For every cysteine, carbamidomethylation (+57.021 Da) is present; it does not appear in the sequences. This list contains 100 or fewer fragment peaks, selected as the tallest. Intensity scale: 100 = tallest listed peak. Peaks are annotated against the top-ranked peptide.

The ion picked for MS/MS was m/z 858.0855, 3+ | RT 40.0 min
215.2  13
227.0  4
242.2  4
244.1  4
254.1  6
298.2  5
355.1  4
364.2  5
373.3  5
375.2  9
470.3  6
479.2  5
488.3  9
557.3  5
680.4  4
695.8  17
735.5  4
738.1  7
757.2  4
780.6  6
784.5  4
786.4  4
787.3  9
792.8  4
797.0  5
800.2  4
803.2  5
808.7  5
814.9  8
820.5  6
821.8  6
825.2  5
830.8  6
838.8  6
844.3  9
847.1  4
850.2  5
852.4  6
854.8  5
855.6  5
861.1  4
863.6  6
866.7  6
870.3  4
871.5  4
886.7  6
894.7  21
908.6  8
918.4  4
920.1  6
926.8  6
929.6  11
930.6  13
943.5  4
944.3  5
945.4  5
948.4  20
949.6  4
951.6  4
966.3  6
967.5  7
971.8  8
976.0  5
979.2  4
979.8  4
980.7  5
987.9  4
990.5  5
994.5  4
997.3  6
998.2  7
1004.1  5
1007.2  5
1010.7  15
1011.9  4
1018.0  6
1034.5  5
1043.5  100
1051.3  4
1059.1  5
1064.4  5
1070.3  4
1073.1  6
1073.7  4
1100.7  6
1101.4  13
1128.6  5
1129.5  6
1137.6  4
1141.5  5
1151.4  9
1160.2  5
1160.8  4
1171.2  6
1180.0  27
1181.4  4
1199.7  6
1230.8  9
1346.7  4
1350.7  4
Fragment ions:
215.2	b2
364.2	y3
373.3	b4
479.2	y4
488.3	b5
695.8	y19 3+
735.5	y6
787.3	y14 2+
844.3	y15 2+
894.7	y16 2+
1043.5	y19 2+
1128.6	y9
1151.4	y21 2+
1180.0	y22 2+
1346.7	y11
Ranked matches:
1) LTGTDPEATIVGAFAMFDKKDCGK [secure, 99%]
Modified residues: only the fixed ones
Molecular formula: C112H178N28O37S2
Theoretical neutral mass: 2571.2349 Da
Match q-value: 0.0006
Protein: Myosin regulatory light chain 2 (mlc-2, P19626)
Species: Caenorhabditis elegans
Precursor neutral mass: 2571.235 Da
Residues the ladder does not order: L1-T2, P6-A8, V11-A13, F14-A15, M16-D18, C22-K24

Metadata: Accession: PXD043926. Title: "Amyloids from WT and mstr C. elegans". The sample analysed here came from Caenorhabditis elegans. Sample details: strain: N2; genotype: wild type; material: whole worms; time: young adult; extract: amyloid enrichment (water-recovered, NaCl-precipitated insoluble fraction). The proteins had been digested by trypsin. The fragmentation method was HCD, and the measurements were made on Orbitrap Fusion Lumos. Fragments were measured at unit resolution, so match them within 0.5 m/z.